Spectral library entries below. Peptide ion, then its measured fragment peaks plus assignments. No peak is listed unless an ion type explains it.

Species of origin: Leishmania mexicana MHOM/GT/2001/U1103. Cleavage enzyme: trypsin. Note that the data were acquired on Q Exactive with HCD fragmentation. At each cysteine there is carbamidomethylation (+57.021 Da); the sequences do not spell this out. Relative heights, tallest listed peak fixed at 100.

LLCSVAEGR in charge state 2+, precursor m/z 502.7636
peak(187.0710, 4) <internal-EG>
peak(187.1080, 7) <internal-SV>
peak(199.1803, 52) <a2+>
peak(201.0874, 3) <internal-AE>
peak(215.1134, 8) <y2-NH3+>
peak(220.0750, 8) <internal-CS-CO>
peak(227.1747, 9) <b2+>
peak(230.0593, 6) <internal-CS-H2O>
peak(232.1402, 32) <y2+>
peak(240.0978, 10) <internal-AEG-H2O>
peak(246.1259, 2) <internal-LC-CO>
peak(248.0696, 8) <internal-CS>
peak(258.1082, 14) <internal-AEG>
peak(258.1452, 3) <internal-SVA>
peak(274.1215, 3) <internal-LC>
peak(329.1275, 13) <internal-CSV-H2O>
peak(344.1532, 2) <y3-NH3+>
peak(347.1377, 9) <internal-CSV>
peak(361.1829, 7) <y3+>
peak(369.1929, 2) <b3-H2O+>
peak(415.1938, 7) <y4-NH3+>
peak(418.1781, 3) <internal-CSVA>
peak(432.2195, 37) <y4+>
peak(531.2888, 29) <y5+>
peak(600.3047, 2) <y6-H2O+>
peak(618.3196, 65) <y6+>
peak(761.3254, 13) <y7-NH3+>
peak(778.3504, 100) <y7+>
peak(891.4360, 15) <y8+>
Conf.: 0.99

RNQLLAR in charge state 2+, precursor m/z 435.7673
peak(229.1290, 57) <y2-NH3+>
peak(243.1080, 8) <internal-NQ>
peak(246.1563, 19) <y2+>
peak(254.1239, 18) <b2-NH3+>
peak(271.1509, 15) <b2+>
peak(356.1918, 13) <internal-NQL>
peak(359.2400, 14) <y3+>
peak(371.2119, 10) <a3+>
peak(382.1853, 44) <b3-NH3+>
peak(399.2097, 90) <b3+>
peak(427.2552, 60) <precursor-NH3++>
peak(472.3209, 17) <y4+>
peak(484.2975, 53) <a4+>
peak(495.2664, 34) <b4-NH3+>
peak(512.2946, 98) <b4+>
peak(583.3578, 14) <y5-NH3+>
peak(597.3831, 51) <a5+>
peak(600.3815, 43) <y5+>
peak(608.3505, 40) <b5-NH3+>
peak(625.3765, 68) <b5+>
peak(679.3879, 12) <b6-NH3+>
peak(697.4019, 52) <y6-NH3+>
peak(714.4246, 100) <y6+>
Conf.: 0.99

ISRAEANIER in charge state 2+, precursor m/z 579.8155
peak(570.8093, 29) <precursor-H2O++>
peak(602.3248, 31) <y5+>
peak(742.3900, 99) <b7+>
peak(802.4061, 76) <y7+>
peak(827.4709, 80) <a8+>
peak(855.4620, 20) <b8+>
peak(956.5168, 55) <a9+>
peak(984.5182, 72) <b9+>
peak(1028.5236, 100) <y9-NH3+>
Conf.: 0.99